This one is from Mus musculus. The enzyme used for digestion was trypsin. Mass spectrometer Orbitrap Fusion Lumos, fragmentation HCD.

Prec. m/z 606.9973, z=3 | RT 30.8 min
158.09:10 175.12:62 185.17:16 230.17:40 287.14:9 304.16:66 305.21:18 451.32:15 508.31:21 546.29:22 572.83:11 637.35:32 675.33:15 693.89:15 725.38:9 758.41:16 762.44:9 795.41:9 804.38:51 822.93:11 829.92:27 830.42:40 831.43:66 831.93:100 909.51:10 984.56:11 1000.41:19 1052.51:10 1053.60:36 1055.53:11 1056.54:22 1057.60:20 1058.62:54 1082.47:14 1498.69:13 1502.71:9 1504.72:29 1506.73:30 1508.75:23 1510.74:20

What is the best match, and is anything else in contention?
* [+304.2071]-K[+304.2071]YDEELEER [99%]

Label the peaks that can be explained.
y1 +R 175.12
y2 +E 304.16
y4 +LE 546.29
y5 +E 675.33
y6 +E 804.38
y8 +YD 1082.47
b3 2+ +[+304.2071]-K[+304.2071]YD 508.31
b4 2+ +E 572.83
b5 2+ +E 637.35
b6 2+ +L 693.89
b7 2+ +E 758.41
y1-NH3 158.09
y2-NH3 287.14
intact tag 305.21

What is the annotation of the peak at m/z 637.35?
That's b5 2+ at m/z 637.35, in other words the first 5 residues (KYDEE), charge 2+.